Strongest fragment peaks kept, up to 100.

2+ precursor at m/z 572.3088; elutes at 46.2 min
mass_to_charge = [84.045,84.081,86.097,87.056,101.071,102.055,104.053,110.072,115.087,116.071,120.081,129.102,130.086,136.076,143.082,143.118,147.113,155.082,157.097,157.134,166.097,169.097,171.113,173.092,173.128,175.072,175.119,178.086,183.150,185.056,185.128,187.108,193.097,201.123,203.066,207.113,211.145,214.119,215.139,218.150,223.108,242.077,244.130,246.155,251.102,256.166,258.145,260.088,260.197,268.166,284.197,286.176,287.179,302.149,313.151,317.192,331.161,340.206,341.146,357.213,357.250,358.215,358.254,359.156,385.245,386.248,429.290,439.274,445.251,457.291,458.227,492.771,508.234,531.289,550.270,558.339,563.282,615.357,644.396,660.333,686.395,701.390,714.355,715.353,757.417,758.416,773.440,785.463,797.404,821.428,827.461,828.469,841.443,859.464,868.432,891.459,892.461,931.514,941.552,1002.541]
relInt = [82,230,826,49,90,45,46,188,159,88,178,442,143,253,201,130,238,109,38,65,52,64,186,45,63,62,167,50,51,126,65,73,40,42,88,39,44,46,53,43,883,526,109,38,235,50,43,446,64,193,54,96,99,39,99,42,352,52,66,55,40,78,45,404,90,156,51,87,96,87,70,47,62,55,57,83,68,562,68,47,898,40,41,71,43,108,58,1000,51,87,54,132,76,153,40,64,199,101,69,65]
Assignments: 175.119 [y1] | 246.155 [y2] | 317.192 [y3] | 445.251 [y4] | 558.339 [y5] | 615.357 [y6] | 686.395 [y7] | 785.463 [y8] | 941.552 [y10] | 203.066 [b2] | 260.088 [b3] | 359.156 [b4] | 458.227 [b5] | 185.056 [b2-H2O] | 242.077 [b3-H2O] | 341.146 [b4-H2O] | 175.072 [a2] | 331.161 [a4] | 244.130 [internal SGV] | 256.166 [internal GVV] | 84.045 [imm. Q-NH3] | 86.097 [imm. L/I] | 101.071 [imm. Q]
Match: DSGVVAGLQAAR
Conf.: 99%
PTMs: none
Elemental formula: C47H82N16O17
Theoretical neutral mass: 1142.6044 Da
Mass error: -1.2 ppm
Intensity explained: 44%
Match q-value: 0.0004
Protein: Probable nicotinate-nucleotide pyrophosphorylase [carboxylating] (EHO51_06210, A0A3G8M307)
Neutral mass: 1142.603 Da
Order not shown by the fragments: D1-S2
Likely interfering peptide: AAAGTEAVVDLK (2+), giving 143.082 [b2] | 147.113 [y1] | 214.119 [b3] | 260.197 [y2] | 644.396 [y6] | 773.440 [y7] | 931.514 [y9] | 1002.541 [y10]

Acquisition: The biological material was derived from Methylocystis hydrogenophila. Sample details: strain: SC2; material: cells. Enzyme: trypsin. The peptides were measured on Q Exactive.